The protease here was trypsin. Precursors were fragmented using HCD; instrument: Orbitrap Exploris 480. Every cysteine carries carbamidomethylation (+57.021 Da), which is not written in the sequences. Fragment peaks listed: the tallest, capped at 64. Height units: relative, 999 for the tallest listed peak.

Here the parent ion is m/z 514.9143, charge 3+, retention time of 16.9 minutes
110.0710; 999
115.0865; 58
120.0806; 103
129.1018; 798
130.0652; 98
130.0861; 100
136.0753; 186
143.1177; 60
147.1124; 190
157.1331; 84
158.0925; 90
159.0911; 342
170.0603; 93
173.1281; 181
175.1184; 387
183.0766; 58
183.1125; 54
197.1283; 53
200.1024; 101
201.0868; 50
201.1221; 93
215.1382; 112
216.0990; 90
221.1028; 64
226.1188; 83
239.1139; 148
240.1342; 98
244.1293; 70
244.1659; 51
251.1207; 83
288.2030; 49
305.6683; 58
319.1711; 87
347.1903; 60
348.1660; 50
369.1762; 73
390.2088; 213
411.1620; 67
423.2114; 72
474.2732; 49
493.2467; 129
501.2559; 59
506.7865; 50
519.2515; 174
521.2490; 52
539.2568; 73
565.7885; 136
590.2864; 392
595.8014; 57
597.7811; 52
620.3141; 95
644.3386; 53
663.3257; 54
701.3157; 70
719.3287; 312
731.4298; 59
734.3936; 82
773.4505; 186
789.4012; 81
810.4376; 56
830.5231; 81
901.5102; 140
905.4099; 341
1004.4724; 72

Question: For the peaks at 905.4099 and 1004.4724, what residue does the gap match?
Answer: The residue mass of valine (V) is 99.0684, which matches the gap of 99.0625.

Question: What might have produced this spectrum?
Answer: HTGDKVWEAEAGSR
Assignment confidence: high, 99%
Other contenders: nothing close

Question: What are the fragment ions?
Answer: 110.0710 immonium H; 158.0925 y1-NH3; 159.0911 immonium W; 175.1184 y1; 183.0766 EA-H2O internal; 201.0868 EA internal; 216.0990 AGS internal; 221.1028 b2-H2O; 239.1139 b2; 244.1293 DK internal; 251.1207 y5-H2O 2+; 319.1711 y3; 390.2088 y4; 411.1620 b4; 519.2515 y5; 521.2490 b5-H2O; 539.2568 b5; 590.2864 y6; 620.3141 b6-H2O; 701.3157 y7-H2O; 719.3287 y7; 905.4099 y8; 1004.4724 y9

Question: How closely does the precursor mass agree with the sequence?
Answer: Using the theoretical m/z of 514.9147, one obtains an error of -0.8 ppm.

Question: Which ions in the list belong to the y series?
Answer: y1, y3, y4, y5, y6, y7, y8 and y9.

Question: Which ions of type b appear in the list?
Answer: b2, b4 and b5.

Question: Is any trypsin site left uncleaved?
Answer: 1 missed: after K5.